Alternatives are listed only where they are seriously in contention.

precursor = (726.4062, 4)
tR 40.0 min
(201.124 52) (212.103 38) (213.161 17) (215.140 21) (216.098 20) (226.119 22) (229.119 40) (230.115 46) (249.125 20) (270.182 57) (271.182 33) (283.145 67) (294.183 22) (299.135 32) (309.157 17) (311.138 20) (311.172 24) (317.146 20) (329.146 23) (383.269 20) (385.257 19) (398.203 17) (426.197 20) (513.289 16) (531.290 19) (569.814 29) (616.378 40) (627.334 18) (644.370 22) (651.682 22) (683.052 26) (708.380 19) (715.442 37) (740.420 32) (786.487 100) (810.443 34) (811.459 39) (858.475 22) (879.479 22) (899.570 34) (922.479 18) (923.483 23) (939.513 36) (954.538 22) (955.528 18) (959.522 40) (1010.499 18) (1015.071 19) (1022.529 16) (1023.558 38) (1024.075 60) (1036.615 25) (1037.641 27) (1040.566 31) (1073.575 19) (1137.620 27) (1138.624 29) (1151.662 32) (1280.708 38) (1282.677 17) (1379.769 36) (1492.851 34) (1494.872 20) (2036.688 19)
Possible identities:
* TQSLVEAQPNVDKLVEDHLAVQSLIR, 90%
PTMs: none
Chemical formula: C126H212N36O42
Calculated mass: 2901.5560 Da
Mass error: +13.7 ppm
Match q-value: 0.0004
From protein: 2-oxoglutarate dehydrogenase complex component E1 (OGDH, H0V0P6)
Position in protein: 110-135
Measured neutral mass: 2901.596 Da
Order not fixed by the main ion series: T1-Q2, L4-Q8, P9-K13, Q22-R26
Matched peaks: 212.103 b2-H2O, 230.115 b2, 271.182 y2-NH3, 299.135 b3-H2O, 311.138 int EAQ-H2O, 311.172 int PNV, 317.146 b3, 329.146 int EAQ, 426.197 int EAQP, 616.378 y5, 715.442 y6, 786.487 y7, 899.570 y8, 1015.071 y18-NH3(2+), 1023.558 y18(2+), 1036.615 y9, 1151.662 y10, 1280.708 y11, 1379.769 y12, 1492.851 y13

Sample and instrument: The study's record names Rattus norvegicus and Cavia porcellus. The sample: run type: fraction series; material: cochlea (whole tissue); health: healthy; extract: SDS-PAGE in-gel trypsin digest; fraction: gel slice 3. The protease used was trypsin. Setup: Q Exactive, HCD.